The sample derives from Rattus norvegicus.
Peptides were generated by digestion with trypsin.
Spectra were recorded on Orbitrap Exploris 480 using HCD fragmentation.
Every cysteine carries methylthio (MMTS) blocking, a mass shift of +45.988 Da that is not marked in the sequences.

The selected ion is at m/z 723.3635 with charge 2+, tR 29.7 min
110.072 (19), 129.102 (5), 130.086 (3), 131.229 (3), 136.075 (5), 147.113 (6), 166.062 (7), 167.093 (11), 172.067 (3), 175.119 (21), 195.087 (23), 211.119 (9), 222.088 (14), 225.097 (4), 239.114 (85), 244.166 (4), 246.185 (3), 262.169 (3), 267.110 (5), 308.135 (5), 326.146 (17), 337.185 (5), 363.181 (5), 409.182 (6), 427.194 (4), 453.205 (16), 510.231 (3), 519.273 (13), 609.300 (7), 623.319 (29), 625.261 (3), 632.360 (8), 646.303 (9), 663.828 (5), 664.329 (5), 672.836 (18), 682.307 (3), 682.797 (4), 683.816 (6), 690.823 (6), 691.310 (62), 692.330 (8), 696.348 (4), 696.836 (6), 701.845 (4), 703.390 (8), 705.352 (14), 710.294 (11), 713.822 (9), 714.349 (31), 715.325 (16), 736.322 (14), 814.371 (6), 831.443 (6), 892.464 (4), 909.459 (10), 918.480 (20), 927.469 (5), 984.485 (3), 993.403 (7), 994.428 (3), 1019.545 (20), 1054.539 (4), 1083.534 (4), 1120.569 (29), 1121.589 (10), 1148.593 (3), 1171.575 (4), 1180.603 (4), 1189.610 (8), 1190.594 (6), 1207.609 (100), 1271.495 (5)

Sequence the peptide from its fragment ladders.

The precursor at m/z 723.3635, charge 2+, has a neutral mass of 1444.712 Da.

y ladder, read from the C-terminal end, beginning with water plus a proton (19.018):
y1 175.119: +156.101 = R
y3 363.181: +188.062 = a gap that could be G + M, or S + T
y 519.273: +156.092 = a gap that could be R, or G + V
y 632.360: +113.087 = L/I
y 703.390: +71.030 = A
y 831.443: +128.053 = Q
y 918.480: +87.037 = S
y 1019.545: +101.065 = T
y 1207.609: +188.064 = a gap that could be G + M, or S + T
MH+ exceeds the last y ion by 238.11, corresponding to a gap that could be H + T

We read the b series from the N-terminus, starting from a proton (1.007):
b2 239.114: +238.107 = a gap that could be H + T
b3 326.146: +87.032 = S
b4 427.194: +101.048 = T
b 814.371: +387.177 = an unread stretch
b 927.469: +113.098 = L/I
b 984.485: +57.016 = G
b 1083.534: +99.049 = V
Delta mass, final b ion to full peptide (MH+ minus water): 344.18 = an unread stretch

These steps get as far as [238.107 Da]STTSQALGV[188.062 Da]R, leaving the gaps open. Read L as L or I.

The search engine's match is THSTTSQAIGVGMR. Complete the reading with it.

Gap 238.107 -> TH (238.107)
Gap 188.062 -> GM (188.062)
Total: 1444.709 Da calculated, 1444.712 Da from the precursor.

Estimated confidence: secure, 99%
Assigned peaks: 1207.61 -> y(12) | 239.11 -> b(2) | 714.35 -> parent-H2O(2+) | 1120.57 -> y(11) | 175.12 -> y(1) | 918.48 -> y(9) | 1019.55 -> y(10) | 110.07 -> imm. H | 672.84 -> y(13)(2+) | 326.15 -> b(3) | 519.27 -> y(5) | 909.46 -> b(9)-H2O | 211.12 -> a(2) | 1189.61 -> y(12)-H2O | 632.36 -> y(6) | 703.39 -> y(7) | 831.44 -> y(8) | 409.18 -> b(4)-H2O | 1190.59 -> y(12)-NH3 | 814.37 -> b(8) | 927.47 -> b(9) | 664.33 -> y(13)-NH3(2+) | 663.83 -> y(13)-H2O(2+) | 308.14 -> b(3)-H2O | 363.18 -> y(3) | 427.19 -> b(4) | 1083.53 -> b(11) | 225.10 -> internal HS | 984.49 -> b(10) | 510.23 -> b(5)-H2O